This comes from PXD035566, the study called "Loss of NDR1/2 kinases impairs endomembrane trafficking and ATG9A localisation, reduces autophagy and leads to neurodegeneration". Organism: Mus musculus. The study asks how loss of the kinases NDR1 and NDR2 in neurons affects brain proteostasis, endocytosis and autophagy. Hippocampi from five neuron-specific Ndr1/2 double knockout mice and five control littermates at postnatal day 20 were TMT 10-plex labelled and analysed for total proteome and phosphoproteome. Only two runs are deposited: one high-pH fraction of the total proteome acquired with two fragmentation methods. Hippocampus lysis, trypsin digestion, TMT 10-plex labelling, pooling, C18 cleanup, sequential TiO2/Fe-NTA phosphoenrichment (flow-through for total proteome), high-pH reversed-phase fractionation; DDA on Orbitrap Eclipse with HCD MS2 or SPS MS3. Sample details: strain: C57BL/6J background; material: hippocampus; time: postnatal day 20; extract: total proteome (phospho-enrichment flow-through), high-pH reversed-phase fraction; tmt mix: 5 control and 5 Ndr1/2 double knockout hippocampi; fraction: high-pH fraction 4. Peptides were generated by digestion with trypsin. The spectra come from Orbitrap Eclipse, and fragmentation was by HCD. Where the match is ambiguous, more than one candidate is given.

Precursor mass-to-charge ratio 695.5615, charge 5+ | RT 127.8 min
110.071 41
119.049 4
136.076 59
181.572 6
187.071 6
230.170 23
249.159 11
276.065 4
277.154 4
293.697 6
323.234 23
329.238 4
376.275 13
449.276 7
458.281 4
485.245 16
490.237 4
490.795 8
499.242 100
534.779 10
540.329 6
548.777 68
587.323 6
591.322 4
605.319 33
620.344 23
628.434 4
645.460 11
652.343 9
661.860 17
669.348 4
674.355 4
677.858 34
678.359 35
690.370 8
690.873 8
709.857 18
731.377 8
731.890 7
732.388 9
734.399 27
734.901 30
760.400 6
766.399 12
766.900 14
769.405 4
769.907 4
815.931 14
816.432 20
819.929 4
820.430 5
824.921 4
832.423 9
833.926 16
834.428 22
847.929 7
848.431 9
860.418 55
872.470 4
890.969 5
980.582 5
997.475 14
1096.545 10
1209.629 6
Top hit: [TMT6plex]-VEESGEHVILGTGELYLDC[Carbamidomethyl]VM[Oxidation]HDLRK[TMT6plex] - 0.99
Calculated monoisotopic mass: 3472.7736 Da
Error: -0.7 ppm
Matched intensity: 92%
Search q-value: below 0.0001
Order not shown by the fragments: T12-G13, C19-M21, H22-D23, L24-R25
Assignments:
110.071 41 immonium H
119.049 4 ?
136.076 59 immonium Y
181.572 6 ?
187.071 6 internal GE
230.170 23 intact tag
249.159 11 internal LY-28
276.065 4 internal DC[Carbamidomethyl]
277.154 4 internal LY
293.697 6 ?
323.234 23 y3^2
329.238 4 b1
376.275 13 y1
449.276 7 y5^2
458.281 4 b2
485.245 16 ?
490.237 4 b7-18^2
490.795 8 ?
499.242 100 b7^2
534.779 10 ?
540.329 6 ?
548.777 68 b8^2
587.323 6 b3
591.322 4 ?
605.319 33 b9^2
620.344 23 y8-64^2
628.434 4 y3-17
645.460 11 y3
652.343 9 y8^2
661.860 17 b10^2
669.348 4 ?
674.355 4 b4
677.858 34 y9-64^2
678.359 35 y9-64^2 isotope
690.370 8 b11^2
690.873 8 b11^2 isotope
709.857 18 y9^2
731.377 8 b5
731.890 7 b12-18^2
732.388 9 b12-18^2 isotope
734.399 27 y10-64^2
734.901 30 y10-64^2 isotope
760.400 6 b13-18^2
766.399 12 y10^2
766.900 14 y10^2 isotope
769.405 4 b13^2
769.907 4 b13^2 isotope
815.931 14 y11-64^2
816.432 20 y11-64^2 isotope
819.929 4 ?
820.430 5 ?
824.921 4 b14-18^2
832.423 9 a6
833.926 16 b14^2
834.428 22 b14^2 isotope
847.929 7 y11^2
848.431 9 y11^2 isotope
860.418 55 b6
872.470 4 ?
890.969 5 ?
980.582 5 y6-64
997.475 14 b7
1096.545 10 b8
1209.629 6 b9